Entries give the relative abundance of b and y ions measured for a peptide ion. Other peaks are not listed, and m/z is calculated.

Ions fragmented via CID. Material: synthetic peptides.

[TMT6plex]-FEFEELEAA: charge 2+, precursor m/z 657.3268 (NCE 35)
506.2812 11 b2
782.3922 33 b4
911.4348 100 b5
1024.5189 56 b6
1153.5615 78 b7

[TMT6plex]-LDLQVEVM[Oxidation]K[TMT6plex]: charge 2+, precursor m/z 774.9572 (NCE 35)
343.2543 19 b1
376.2757 37 y1
458.2812 100 b2
489.7782 2 y6 2+
523.3112 13 y2
546.3203 76 y7 2+
571.3653 27 b3
603.8337 21 y8 2+
622.3796 24 y3
699.4238 49 b4
751.4221 33 y4
798.4922 29 b5
850.4905 19 y5
927.5349 40 b6
978.5491 13 y6
1026.6033 30 b7
1091.6332 53 y7
1173.6387 15 b8
1206.6602 25 y8

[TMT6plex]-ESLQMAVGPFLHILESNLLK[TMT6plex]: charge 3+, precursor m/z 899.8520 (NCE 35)
359.2128 4 b1
376.2757 35 y1
446.2448 1 b2
489.3598 35 y2
523.3264 5 y7 2+
559.3289 4 b3
602.4438 15 y3
687.3875 12 b4
704.9399 1 y10 2+
716.4868 18 y4
778.4741 21 y11 2+
803.5188 46 y5
818.4280 18 b5
855.5112 21 y13 2+
883.4973 22 b14 2+
889.4651 15 b6
905.0454 3 y14 2+
932.5614 36 y6
940.5640 6 y15 2+
948.0186 36 b15 2+
988.5335 42 b7
991.5345 13 b16 2+
1006.0842 3 y16 2+
1045.5549 100 b8
1048.5560 29 b17 2+
1070.1135 3 y17 2+
1105.0980 23 b18 2+
1126.6555 4 y18 2+
1142.6077 3 b9
1158.7295 35 y8
1161.6401 22 b19 2+
1170.1715 5 y19 2+
1289.6761 9 b10
1295.7885 18 y9
1402.7601 23 b11
1408.8726 3 y10
1539.8191 3 b12
1555.9409 3 y11
1652.9032 3 b13
1710.0151 3 y13

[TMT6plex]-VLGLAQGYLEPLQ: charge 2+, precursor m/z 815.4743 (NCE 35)
329.2386 2 b1
357.2133 20 y3
442.3227 2 b2
486.2558 5 y4
599.3399 3 y5
612.4282 5 b4
683.4653 6 b5
868.5453 3 b7
947.4833 2 y8
1018.5204 2 y9
1031.6086 16 b8
1144.6927 24 b9
1273.7354 100 b10
1301.7100 1 y12

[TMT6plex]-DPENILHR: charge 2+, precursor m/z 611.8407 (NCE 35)
175.1190 3 y1
312.1779 3 y2
345.1971 64 b1
425.2619 3 y3
439.7458 1 y7 2+
442.2499 1 b2
524.7849 5 b7 2+
538.3460 3 y4
571.2925 12 b3
652.3889 15 y5
685.3354 9 b4
781.4315 1 y6
798.4195 13 b5
878.4843 100 y7
911.5035 26 b6
1048.5625 17 b7

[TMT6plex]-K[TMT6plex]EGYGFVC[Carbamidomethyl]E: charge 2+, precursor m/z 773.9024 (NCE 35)
308.0911 11 y2
407.1595 3 y3
468.7814 9 b4 2+
497.2921 25 b5 2+
554.2279 1 y4
570.8263 100 b6 2+
587.4281 10 b1
611.2494 4 y5
620.3605 90 b7 2+
700.3759 76 b8 2+
716.4707 15 b2
831.3342 3 y7
936.5555 8 b4
960.3768 1 y8
993.5770 8 b5
1140.6454 22 b6
1239.7137 25 b7

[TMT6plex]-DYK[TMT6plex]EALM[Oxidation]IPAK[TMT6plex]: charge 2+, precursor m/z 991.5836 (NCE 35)
345.1971 11 b1
376.2757 33 y1
447.3128 11 y2
544.3656 100 y3
657.4497 22 y4
663.3624 11 b7 2+
719.9044 6 b8 2+
803.9494 11 b10 2+
804.4851 6 y5
819.4886 94 y10 2+
865.5184 22 b3
917.5692 11 y6
994.5610 11 b4
1065.5980 17 b5
1178.6821 22 b6
1325.7175 22 b7
1438.8016 50 b8
1606.8915 11 b10
1637.9701 6 y10

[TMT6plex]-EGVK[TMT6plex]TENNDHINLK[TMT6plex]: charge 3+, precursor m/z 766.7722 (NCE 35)
359.2128 7 b1
376.2757 17 y1
416.2343 3 b2
427.2765 7 y5 2+
436.7839 3 b4 2+
484.7899 1 y6 2+
487.3078 5 b5 2+
489.3598 14 y2
515.3027 5 b3
541.8114 2 y7 2+
551.8290 12 b6 2+
598.8329 6 y8 2+
603.4027 51 y3
608.8505 11 b7 2+
663.3542 2 y9 2+
665.8720 8 b8 2+
713.8781 10 y10 2+
716.4868 30 y4
723.3854 100 b9 2+
791.9149 59 b10 2+
848.4570 19 b11 2+
853.5457 56 y5
872.5605 3 b4
892.5070 7 y11 2+
905.4784 21 b12 2+
962.0204 11 b13 2+
968.5726 4 y6
970.5519 17 y13 2+
973.6083 2 b5
1082.6156 1 y7
1102.6509 5 b6
1196.6584 5 y8
1216.6937 3 b7
1330.7367 2 b8
1426.7488 2 y10
1445.7637 9 b9

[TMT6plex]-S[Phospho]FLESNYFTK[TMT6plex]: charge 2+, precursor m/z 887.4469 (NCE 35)
376.2757 47 y1
397.1686 16 b1
451.2527 1 y5 2+
477.3234 22 y2
544.2370 7 b2
559.2900 16 y7 2+
615.8320 6 y8 2+
624.3918 33 y3
657.3210 29 b3
689.3662 13 y9 2+
786.3636 58 b4
787.4551 52 y4
873.3957 9 b5
901.4981 23 y5
987.4386 15 b6
988.5301 100 y6
1117.5728 49 y7
1150.5020 10 b7
1230.6567 27 y8
1297.5703 9 b8
1377.7252 37 y9
1398.6180 9 b9

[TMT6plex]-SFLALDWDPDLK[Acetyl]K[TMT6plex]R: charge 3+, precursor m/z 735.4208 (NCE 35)
408.2869 25 y4 2+
464.2707 1 b2
514.3267 100 y6 2+
577.3547 2 b3
648.3918 3 b4
664.8798 20 y8 2+
761.4759 2 b5
814.4539 2 y11 2+
815.5665 1 y4
870.9959 3 y12 2+
876.5028 14 b6
944.5302 1 y13 2+
1015.5718 2 b13 2+
1027.6461 2 y6
1177.6091 24 b8
1389.6888 1 b10

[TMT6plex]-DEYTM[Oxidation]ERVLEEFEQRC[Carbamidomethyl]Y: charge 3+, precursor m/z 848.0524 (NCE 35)
345.1971 25 b1
474.2397 12 b2
626.2715 100 y4
738.3508 12 b4
756.3661 50 b10 2+
764.8643 50 y11 2+
820.8874 38 b11 2+
829.3856 12 y12 2+
894.4216 12 b12 2+
902.3825 38 y6
958.9429 50 b13 2+
1014.4288 12 b6
1022.9722 12 b14 2+
1031.4250 38 y7
1034.9587 12 y15 2+
1099.4801 12 y16 2+
1160.4677 38 y8

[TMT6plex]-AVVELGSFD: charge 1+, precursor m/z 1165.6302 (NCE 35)
400.2757 29 b2
499.3441 32 b3
538.2507 1 y5
628.3867 100 b4
667.2933 2 y6
741.4708 75 b5
766.3618 3 y7
798.4922 63 b6
865.4302 23 y8
885.5243 77 b7
1032.5928 28 b8

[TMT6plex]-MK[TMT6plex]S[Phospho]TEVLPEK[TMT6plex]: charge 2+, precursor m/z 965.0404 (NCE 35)
361.2107 2 b1
376.2757 26 y1
505.3183 4 y2
522.8105 1 y7 2+
602.3711 100 y3
606.3098 3 y8 2+
607.8165 2 b6 2+
664.3585 3 b7 2+
712.8849 3 b8 2+
715.4551 37 y4
718.4686 20 b2
777.4062 58 b9 2+
784.9387 5 y9 2+
814.5236 18 y5
885.4669 47 b3
943.5662 12 y6
1044.6139 22 y7
1115.5573 13 b5
1211.6122 7 y8
1214.6256 21 b6
1327.7097 50 b7
1553.8051 9 b9

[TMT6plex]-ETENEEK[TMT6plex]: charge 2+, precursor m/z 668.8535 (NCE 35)
359.2128 57 b1
374.7056 2 y4 2+
376.2757 80 y1
460.2605 24 b2
489.7507 2 y6 2+
505.3183 89 y2
589.3031 86 b3
634.3609 36 y3
703.3460 29 b4
748.4039 100 y4
832.3886 60 b5
877.4465 33 y5
961.4312 75 b6
978.4941 83 y6